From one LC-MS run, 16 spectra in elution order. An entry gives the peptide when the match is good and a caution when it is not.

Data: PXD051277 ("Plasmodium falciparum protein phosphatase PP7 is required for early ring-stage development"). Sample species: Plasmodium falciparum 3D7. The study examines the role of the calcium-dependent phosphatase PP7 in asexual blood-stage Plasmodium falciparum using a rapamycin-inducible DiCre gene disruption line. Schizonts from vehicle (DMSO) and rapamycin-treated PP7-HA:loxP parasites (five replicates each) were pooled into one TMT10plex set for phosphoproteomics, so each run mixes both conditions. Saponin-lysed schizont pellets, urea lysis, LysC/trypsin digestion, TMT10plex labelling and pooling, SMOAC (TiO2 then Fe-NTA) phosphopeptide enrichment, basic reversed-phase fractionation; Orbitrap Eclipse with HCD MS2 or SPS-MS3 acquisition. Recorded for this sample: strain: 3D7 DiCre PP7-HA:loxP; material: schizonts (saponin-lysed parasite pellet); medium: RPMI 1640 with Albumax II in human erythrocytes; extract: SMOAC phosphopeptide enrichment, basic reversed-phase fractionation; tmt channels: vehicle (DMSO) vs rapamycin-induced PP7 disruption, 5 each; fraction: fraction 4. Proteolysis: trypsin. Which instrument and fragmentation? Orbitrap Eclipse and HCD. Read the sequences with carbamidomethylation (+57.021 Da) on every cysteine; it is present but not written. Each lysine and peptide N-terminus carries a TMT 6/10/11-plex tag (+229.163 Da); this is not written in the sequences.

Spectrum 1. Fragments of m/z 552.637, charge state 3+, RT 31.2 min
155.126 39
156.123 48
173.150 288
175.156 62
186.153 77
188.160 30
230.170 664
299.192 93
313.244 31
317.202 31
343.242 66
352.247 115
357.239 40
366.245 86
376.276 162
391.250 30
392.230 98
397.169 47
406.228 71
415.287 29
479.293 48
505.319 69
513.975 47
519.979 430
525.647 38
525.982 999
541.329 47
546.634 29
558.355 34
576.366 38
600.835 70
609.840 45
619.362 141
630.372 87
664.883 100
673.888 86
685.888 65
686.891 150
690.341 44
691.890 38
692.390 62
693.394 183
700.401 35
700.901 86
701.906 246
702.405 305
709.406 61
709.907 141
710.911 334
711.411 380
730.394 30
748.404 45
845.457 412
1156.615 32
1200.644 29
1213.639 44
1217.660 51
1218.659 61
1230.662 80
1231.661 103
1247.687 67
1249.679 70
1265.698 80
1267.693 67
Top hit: S[Phospho]GKPENEK
ID confidence: 99%
Other candidates: none close
Marked peaks:
y1 376.28
y2 505.32
y3 619.36
y4 748.40
y5 845.46
y7²⁺ 630.37
b1 397.17
b3²⁺ 406.23
y4-H2O 730.39
b3-H3PO4²⁺ 357.24
p-H3PO4³⁺ 519.98
p-H2O³⁺ 546.63
cleaved tag 230.17

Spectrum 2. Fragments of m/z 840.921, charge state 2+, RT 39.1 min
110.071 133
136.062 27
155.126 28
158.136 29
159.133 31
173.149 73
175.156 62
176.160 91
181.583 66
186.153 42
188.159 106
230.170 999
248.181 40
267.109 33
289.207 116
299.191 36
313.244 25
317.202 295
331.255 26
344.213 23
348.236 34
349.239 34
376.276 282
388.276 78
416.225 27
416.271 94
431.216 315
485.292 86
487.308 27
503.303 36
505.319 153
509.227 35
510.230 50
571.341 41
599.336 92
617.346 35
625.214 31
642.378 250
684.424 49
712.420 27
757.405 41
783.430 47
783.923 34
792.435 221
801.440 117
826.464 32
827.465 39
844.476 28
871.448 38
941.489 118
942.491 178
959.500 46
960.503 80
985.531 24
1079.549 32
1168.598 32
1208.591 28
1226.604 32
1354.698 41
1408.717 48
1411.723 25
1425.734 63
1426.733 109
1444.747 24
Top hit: SVS[Phospho]NLNDHEK
ID confidence: 99%
Other candidates: none close
Marked peaks:
y1 376.28
y2 505.32
y3 642.38
y4 757.41
y5 871.45
b1 317.20
b2 416.27
y2-H2O 487.31
b3-H3PO4 485.29
b4-H3PO4 599.34
b5-H3PO4 712.42
b6-H3PO4 826.46
b7-H3PO4 941.49
a1 289.21
a2 388.28
H immonium 110.07
cleaved tag 230.17

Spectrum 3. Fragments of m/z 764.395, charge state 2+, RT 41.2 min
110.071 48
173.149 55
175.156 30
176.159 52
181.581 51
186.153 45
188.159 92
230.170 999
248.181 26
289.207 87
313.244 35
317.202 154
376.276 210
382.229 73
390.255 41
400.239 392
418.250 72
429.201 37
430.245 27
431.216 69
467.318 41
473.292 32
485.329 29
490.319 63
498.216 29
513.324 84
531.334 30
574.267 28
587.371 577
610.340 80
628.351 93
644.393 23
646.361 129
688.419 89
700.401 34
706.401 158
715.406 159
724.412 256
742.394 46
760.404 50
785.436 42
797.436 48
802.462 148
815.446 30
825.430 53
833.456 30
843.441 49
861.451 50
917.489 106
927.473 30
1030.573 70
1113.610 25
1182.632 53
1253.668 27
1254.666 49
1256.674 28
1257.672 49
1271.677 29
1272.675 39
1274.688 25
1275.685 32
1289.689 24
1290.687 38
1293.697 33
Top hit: ST[Phospho]IDNTPNK
ID confidence: 98%
Other candidates: none close
Marked peaks:
y1 376.28
y2 490.32
y3 587.37
y4 688.42
y5 802.46
y6 917.49
y7 1030.57
b1 317.20
b2 498.22
y2-NH3 473.29
y5-NH3 785.44
y8-H3PO4 1113.61
b2-H3PO4 400.24
b3-H3PO4 513.32
b4-H3PO4 628.35
b5-H3PO4 742.39
b6-H3PO4 843.44
a1 289.21
p-H3PO4²⁺ 715.41
cleaved tag 230.17

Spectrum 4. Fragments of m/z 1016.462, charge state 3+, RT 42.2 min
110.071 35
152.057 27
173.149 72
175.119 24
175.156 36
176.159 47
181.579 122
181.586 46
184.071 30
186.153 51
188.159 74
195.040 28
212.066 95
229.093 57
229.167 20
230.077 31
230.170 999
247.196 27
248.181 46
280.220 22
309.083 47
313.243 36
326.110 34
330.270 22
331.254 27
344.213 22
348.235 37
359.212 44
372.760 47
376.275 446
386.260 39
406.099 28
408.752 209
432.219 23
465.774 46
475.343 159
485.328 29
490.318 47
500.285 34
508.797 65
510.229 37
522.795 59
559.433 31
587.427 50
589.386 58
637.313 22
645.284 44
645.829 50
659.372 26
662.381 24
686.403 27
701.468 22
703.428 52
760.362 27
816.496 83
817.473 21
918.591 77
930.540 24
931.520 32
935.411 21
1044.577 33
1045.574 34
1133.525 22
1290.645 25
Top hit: KNDNNMDNDSS[Phospho]DNNNNNNVK
ID confidence: 55%
Other candidates: KNDNNMDNDS[Phospho]SDNNNNNNVK (confidence 45%)
Marked peaks for the first candidate:
y1 376.28
y2 475.34
y3 589.39
y4 703.43
y5 817.47
y6 931.52
b1 587.43
b2 701.47
b3 816.50
b3²⁺ 408.75
b4 930.54
b4²⁺ 465.77
b5 1044.58
b5²⁺ 522.80
b7 1290.65
b7²⁺ 645.83
b9²⁺ 760.36
y4-NH3 686.40
b7-NH3²⁺ 637.31
a1 559.43
cleaved tag 230.17
b5 M+1 1045.57

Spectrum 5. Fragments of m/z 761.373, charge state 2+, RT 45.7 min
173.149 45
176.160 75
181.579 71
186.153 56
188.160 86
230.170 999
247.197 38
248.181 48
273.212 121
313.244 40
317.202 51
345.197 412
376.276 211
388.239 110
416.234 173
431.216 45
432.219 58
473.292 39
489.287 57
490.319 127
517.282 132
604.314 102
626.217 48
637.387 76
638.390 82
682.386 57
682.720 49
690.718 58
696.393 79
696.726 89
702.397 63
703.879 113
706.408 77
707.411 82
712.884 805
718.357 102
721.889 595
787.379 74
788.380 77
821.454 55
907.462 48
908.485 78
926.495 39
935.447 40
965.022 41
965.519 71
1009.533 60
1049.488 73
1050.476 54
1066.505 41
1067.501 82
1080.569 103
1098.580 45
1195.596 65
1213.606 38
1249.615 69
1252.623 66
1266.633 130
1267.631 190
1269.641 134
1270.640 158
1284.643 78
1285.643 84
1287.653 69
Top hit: DATSNS[Phospho]FNK
ID confidence: 99%
Other candidates: none close
Marked peaks:
y1 376.28
y2 490.32
y3 637.39
b1 345.20
b2 416.23
b3 517.28
b4 604.31
b5 718.36
y2-NH3 473.29
y4-H3PO4 706.41
b6-H3PO4 787.38
a1 317.20
a2 388.24
a3 489.29
cleaved tag 230.17

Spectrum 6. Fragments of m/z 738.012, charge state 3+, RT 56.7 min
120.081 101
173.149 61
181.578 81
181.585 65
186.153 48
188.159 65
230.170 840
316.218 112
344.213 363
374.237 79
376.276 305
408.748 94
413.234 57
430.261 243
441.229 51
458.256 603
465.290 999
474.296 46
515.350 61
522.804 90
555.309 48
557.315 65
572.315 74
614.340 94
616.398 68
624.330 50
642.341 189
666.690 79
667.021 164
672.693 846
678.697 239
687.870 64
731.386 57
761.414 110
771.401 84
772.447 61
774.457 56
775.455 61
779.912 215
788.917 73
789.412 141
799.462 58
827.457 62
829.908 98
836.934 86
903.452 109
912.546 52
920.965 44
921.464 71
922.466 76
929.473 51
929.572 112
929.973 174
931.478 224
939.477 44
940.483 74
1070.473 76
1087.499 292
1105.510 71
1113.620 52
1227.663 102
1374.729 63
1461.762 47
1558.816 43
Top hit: NNPSFNS[Phospho]DIS[Phospho]NTRK
ID confidence: 99%
Other candidates: none close
Marked peaks:
y1 376.28
y4²⁺ 374.24
b1 344.21
b2 458.26
b3 555.31
b4 642.34
b5 789.41
b6 903.45
y2-NH3 515.35
y3-NH3 616.40
y5-H3PO4²⁺ 408.75
y6-H3PO4 929.57
y6-H3PO4²⁺ 465.29
y7-H3PO4²⁺ 522.80
b2-NH3 441.23
b4-H2O 624.33
b5-H2O 771.40
b8-H3PO4 1087.50
a1 316.22
a2 430.26
a5 761.41
F immonium 120.08
cleaved tag 230.17

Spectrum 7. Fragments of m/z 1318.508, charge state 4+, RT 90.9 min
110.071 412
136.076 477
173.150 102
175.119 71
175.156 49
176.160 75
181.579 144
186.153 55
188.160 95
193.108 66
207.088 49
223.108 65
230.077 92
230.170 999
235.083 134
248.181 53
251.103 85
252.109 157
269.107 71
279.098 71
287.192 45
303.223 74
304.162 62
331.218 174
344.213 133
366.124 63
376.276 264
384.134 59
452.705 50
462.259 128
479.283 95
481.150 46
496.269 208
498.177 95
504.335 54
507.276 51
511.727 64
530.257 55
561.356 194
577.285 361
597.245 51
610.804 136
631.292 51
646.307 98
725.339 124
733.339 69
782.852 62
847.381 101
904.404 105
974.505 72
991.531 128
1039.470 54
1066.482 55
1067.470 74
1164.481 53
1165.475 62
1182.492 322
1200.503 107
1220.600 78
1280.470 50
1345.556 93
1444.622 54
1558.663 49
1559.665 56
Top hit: TMDS[Phospho]SNGYDYVNHMDNVQYS[Phospho]YDTEEDEDDNDNDNCRGQK
ID confidence: 20%
Other candidates: TMDSS[Phospho]NGYDYVNHMDNVQYS[Phospho]YDTEEDEDDNDNDNCRGQK (confidence 15%); TMDS[Phospho]SNGYDYVNHMDNVQYSYDT[Phospho]EEDEDDNDNDNCRGQK (confidence 10%); TMDS[Phospho]SNGYDYVNHMDNVQYSY[Phospho]DTEEDEDDNDNDNCRGQK (confidence 10%)
Marked peaks for the first candidate:
y1 376.28
y2 504.34
y3 561.36
y6 991.53
y6²⁺ 496.27
y8 1220.60
y8²⁺ 610.80
y10²⁺ 725.34
y11²⁺ 782.85
b1 331.22
b2 462.26
b3 577.29
b9 1280.47
y6-NH3 974.51
b4-H3PO4 646.31
b5-H3PO4 733.34
b6-H3PO4 847.38
b7-H3PO4 904.40
b8-H3PO4 1067.47
b9-H3PO4 1182.49
b10-H3PO4 1345.56
b11-H3PO4 1444.62
b12-H3PO4 1558.66
a1 303.22
internal DN 230.08
internal YD-CO 251.10
internal NH 252.11
internal HM 269.11
internal YD 279.10
internal HMD 384.13
internal NHMD 498.18
H immonium 110.07
Y immonium 136.08
cleaved tag 230.17
b12-H3PO4 M+1 1559.67

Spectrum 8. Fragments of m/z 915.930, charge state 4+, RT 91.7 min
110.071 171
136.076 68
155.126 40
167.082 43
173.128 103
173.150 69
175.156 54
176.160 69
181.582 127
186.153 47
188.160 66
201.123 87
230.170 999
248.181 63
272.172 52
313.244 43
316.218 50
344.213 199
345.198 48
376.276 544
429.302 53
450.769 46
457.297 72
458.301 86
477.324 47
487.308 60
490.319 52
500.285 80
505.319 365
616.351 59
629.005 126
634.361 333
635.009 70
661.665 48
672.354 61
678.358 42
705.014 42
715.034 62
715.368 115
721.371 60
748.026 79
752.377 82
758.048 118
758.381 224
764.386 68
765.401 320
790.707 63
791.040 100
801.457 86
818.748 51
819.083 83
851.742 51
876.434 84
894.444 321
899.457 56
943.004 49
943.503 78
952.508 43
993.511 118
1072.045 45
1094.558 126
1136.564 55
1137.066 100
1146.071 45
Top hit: NKNS[Phospho]DKS[Phospho]ETNDEEEVTVEMEEK
ID confidence: 50%
Other candidates: NKNS[Phospho]DKSET[Phospho]NDEEEVTVEMEEK (confidence 30%); NKNSDKS[Phospho]ET[Phospho]NDEEEVTVEMEEK (confidence 5%)
Marked peaks for the first candidate:
y1 376.28
y2 505.32
y3 634.36
y4 765.40
y5 894.44
y6 993.51
y7 1094.56
b1 344.21
y2-H2O 487.31
y3-H2O 616.35
y5-H2O 876.43
b5-H3PO4²⁺ 500.29
a1 316.22
cleaved tag 230.17

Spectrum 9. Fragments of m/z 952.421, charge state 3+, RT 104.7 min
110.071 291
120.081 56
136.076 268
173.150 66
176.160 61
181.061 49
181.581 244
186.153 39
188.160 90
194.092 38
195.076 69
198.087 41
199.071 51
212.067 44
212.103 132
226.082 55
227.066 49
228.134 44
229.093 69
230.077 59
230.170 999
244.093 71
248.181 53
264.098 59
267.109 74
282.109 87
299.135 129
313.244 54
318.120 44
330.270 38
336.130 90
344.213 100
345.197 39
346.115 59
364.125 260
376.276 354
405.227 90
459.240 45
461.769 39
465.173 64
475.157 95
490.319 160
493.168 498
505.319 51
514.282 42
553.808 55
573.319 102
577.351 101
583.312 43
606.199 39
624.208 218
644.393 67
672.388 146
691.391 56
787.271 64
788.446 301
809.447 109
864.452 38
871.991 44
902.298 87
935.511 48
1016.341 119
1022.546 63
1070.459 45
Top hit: NTS[Phospho]NDS[Phospho]EQINNNLSFPNSNK
ID confidence: 55%
Other candidates: NT[Phospho]SNDS[Phospho]EQINNNLSFPNSNK (confidence 30%)
Marked peaks for the first candidate:
y1 376.28
y2 490.32
y3 577.35
y4 691.39
y5 788.45
y6 935.51
y7 1022.55
b1 344.21
b3-H3PO4 514.28
F immonium 120.08
cleaved tag 230.17

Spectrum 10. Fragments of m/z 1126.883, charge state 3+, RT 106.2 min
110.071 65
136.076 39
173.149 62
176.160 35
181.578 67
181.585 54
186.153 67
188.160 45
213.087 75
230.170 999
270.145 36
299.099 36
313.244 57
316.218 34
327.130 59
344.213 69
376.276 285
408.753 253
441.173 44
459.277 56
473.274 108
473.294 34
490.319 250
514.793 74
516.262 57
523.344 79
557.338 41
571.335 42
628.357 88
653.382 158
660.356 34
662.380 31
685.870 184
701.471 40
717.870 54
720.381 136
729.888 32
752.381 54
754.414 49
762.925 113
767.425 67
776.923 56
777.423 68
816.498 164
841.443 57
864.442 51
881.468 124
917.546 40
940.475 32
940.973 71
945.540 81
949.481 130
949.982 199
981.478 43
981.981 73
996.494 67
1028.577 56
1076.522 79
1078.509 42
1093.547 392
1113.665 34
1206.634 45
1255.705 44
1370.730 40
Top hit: NKDEM[Oxidation]LNDS[Phospho]LETDIIPDNNYNK
ID confidence: 95%
Other candidates: none close
Marked peaks:
y1 376.28
y2 490.32
y3 653.38
y4 767.43
y5 881.47
y6 996.49
y7 1093.55
y8 1206.63
b1 344.21
b2 701.47
b3 816.50
b3²⁺ 408.75
b4 945.54
b4²⁺ 473.27
b7²⁺ 660.36
b8²⁺ 717.87
y2-NH3 473.29
y5-NH3 864.44
y7-NH3 1076.52
b5-CH4SO 1028.58
b7-CH4SO 1255.71
b8-CH4SO 1370.73
b9-H3PO4²⁺ 752.38
b13-H3PO4²⁺ 981.48
a1 316.22
a4 917.55
internal PD 213.09
internal PDN 327.13
internal PDNN 441.17
Y immonium 136.08
cleaved tag 230.17
b13-H3PO4²⁺ M+1 981.98

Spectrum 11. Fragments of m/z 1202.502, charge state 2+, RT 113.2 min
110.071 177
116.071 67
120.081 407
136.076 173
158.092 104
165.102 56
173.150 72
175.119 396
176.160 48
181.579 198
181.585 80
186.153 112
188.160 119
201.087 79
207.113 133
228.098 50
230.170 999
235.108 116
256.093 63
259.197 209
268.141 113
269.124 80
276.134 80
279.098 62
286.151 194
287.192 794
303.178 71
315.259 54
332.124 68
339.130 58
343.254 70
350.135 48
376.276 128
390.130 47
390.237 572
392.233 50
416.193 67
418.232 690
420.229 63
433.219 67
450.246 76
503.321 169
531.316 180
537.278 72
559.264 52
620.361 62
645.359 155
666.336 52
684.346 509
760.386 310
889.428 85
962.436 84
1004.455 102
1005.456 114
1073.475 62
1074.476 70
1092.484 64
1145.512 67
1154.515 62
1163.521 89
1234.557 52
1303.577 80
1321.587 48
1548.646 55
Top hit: GMINDEDS[Phospho]AAEYDFSFQR
ID confidence: 99%
Other candidates: none close
Marked peaks:
y1 175.12
y2 303.18
y3 450.25
y4 537.28
y5 684.35
y7 962.44
b1 287.19
b2 418.23
b3 531.32
b4 645.36
b5 760.39
b6 889.43
b7 1004.46
y1-NH3 158.09
y2-NH3 286.15
y3-NH3 433.22
y5-H2O 666.34
b8-H3PO4 1073.48
a1 259.20
a2 390.24
a3 503.32
internal AE 201.09
internal FS-CO 207.11
internal FS 235.11
internal FQ 276.13
internal YD 279.10
internal DFS-H2O 332.12
internal DFS 350.14
F immonium 120.08
Y immonium 136.08
cleaved tag 230.17
b7 M+1 1005.46
b8-H3PO4 M+1 1074.48

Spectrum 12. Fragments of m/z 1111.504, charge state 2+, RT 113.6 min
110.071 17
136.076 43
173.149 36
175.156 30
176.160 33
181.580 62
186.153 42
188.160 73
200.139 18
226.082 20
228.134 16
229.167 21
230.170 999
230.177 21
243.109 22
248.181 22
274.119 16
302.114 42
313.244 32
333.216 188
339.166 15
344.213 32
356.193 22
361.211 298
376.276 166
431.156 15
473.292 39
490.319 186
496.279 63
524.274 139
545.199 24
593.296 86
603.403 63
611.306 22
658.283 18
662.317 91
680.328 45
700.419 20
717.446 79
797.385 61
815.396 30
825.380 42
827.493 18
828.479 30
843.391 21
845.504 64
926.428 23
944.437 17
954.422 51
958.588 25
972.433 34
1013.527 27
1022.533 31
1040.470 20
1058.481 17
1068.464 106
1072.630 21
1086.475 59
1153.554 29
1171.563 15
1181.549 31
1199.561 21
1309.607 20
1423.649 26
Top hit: MYSS[Phospho]Y[Phospho]ENIQNINK
ID confidence: 85%
Other candidates: MYS[Phospho]SY[Phospho]ENIQNINK (confidence 10%)
Marked peaks for the first candidate:
y1 376.28
y2 490.32
y3 603.40
y4 717.45
y5 845.50
y6 958.59
y7 1072.63
b1 361.21
b2 524.27
b3 611.31
y2-NH3 473.29
y4-NH3 700.42
y5-NH3 828.48
b3-H2O 593.30
b4-H3PO4 680.33
a1 333.22
a2 496.28
internal NIQ 356.19
Y immonium 136.08
cleaved tag 230.17

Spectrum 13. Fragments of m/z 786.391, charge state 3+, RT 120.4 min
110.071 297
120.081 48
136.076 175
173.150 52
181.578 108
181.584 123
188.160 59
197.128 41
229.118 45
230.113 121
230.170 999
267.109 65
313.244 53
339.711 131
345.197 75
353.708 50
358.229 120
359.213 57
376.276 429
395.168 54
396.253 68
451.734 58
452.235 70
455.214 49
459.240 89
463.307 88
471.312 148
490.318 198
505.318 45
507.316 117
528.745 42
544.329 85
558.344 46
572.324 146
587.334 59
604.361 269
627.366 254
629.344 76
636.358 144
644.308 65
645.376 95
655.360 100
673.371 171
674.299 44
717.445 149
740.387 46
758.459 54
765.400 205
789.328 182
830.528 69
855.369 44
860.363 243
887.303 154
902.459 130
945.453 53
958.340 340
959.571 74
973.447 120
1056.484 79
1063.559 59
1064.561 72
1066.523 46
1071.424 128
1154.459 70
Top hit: GALSS[Phospho]PLEDLYHEEMK
ID confidence: 50%
Other candidates: GALSSPLEDLY[Phospho]HEEMK (confidence 45%)
Marked peaks for the first candidate:
y1 376.28
y2 507.32
y3 636.36
y4 765.40
y5 902.46
y5²⁺ 451.73
b2 358.23
b3 471.31
b4 558.34
b5-H3PO4 627.37
internal PLED 455.21
H immonium 110.07
Y immonium 136.08
cleaved tag 230.17

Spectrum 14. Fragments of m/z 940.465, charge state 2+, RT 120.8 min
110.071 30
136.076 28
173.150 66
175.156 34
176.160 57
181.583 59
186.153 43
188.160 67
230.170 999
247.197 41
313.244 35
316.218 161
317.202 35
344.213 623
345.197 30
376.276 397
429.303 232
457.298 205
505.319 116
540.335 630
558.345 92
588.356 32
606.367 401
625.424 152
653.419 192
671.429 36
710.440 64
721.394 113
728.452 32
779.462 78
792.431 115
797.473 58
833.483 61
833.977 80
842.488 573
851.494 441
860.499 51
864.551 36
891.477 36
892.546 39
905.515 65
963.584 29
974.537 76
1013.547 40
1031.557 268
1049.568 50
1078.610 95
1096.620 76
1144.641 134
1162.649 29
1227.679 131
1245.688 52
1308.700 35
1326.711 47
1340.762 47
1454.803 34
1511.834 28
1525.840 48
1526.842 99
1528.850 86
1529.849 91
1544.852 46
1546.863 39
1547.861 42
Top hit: NIT[Phospho]IGS[Phospho]LADTEK
ID confidence: 99%
Other candidates: none close
Marked peaks:
y1 376.28
y2 505.32
y3 606.37
y4 721.39
y5 792.43
y6 905.52
b1 344.21
b2 457.30
y3-H2O 588.36
y7-H3PO4 974.54
y8-H3PO4 1031.56
y9-H3PO4 1144.64
b3-H3PO4 540.34
b4-H3PO4 653.42
b5-H3PO4 710.44
a1 316.22
a2 429.30
p-H3PO4²⁺ 891.48
cleaved tag 230.17

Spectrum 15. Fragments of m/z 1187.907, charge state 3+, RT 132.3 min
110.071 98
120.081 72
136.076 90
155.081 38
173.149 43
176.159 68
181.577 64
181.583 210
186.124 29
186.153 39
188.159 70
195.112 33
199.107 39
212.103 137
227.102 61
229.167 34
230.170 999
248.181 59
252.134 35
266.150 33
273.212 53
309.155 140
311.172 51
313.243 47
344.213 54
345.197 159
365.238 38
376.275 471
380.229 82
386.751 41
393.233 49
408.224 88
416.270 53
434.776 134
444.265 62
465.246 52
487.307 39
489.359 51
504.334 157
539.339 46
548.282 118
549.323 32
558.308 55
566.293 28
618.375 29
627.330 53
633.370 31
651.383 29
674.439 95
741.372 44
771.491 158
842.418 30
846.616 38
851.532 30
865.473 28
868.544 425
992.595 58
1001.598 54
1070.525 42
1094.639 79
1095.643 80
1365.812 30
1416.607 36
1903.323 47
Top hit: DVNS[Phospho]NTLDDDDFEPPNVGTIPEPPGIQK
ID confidence: 80%
Other candidates: DVNSNT[Phospho]LDDDDFEPPNVGTIPEPPGIQK (confidence 20%)
Marked peaks for the first candidate:
y1 376.28
y2 504.33
y4 674.44
y5 771.49
y6 868.54
y6²⁺ 434.78
y8 1094.64
b1 345.20
b2 444.27
b3 558.31
y2-NH3 487.31
b4-H3PO4 627.33
b5-H3PO4 741.37
b6-H3PO4 842.42
b8-H3PO4 1070.53
a2 416.27
internal PPG 252.13
internal PPN 309.16
internal PNV 311.17
internal PPNV 408.22
internal PPNVG 465.25
internal PPNVGT 566.29
F immonium 120.08
cleaved tag 230.17
y8 M+1 1095.64

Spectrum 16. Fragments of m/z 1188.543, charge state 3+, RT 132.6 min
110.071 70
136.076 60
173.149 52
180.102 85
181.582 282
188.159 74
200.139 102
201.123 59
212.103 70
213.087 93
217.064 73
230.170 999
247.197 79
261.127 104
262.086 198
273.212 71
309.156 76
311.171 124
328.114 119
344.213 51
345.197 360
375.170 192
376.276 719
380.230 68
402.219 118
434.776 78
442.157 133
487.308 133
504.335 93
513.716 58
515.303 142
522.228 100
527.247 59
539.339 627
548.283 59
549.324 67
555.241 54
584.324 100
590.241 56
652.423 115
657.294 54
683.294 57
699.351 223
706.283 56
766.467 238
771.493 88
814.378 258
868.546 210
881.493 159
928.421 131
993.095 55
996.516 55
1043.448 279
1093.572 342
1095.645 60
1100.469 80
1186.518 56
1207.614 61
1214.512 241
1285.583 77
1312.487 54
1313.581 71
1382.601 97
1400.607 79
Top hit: DGLS[Phospho]DDNDGNVSLIM[Oxidation]NIEENPDDNIYK
ID confidence: 99%
Other candidates: none close
Marked peaks:
y1 376.28
y2 539.34
y3 652.42
y4 766.47
y5 881.49
y6 996.52
y7 1093.57
y8 1207.61
b1 345.20
b2 402.22
b3 515.30
b10 1312.49
b4-H3PO4 584.32
b5-H3PO4 699.35
b6-H3PO4 814.38
b7-H3PO4 928.42
b8-H3PO4 1043.45
b9-H3PO4 1100.47
b10-H3PO4 1214.51
b11-H3PO4 1313.58
b12-H3PO4 1400.61
a3 487.31
internal SL 201.12
internal NP 212.10
internal PD 213.09
internal IM[Oxidation] 261.13
internal M[Oxidation]N 262.09
internal PDD 328.11
internal IM[Oxidation]N 375.17
internal NPDD 442.16
internal PDDNI 555.24
Y immonium 136.08
cleaved tag 230.17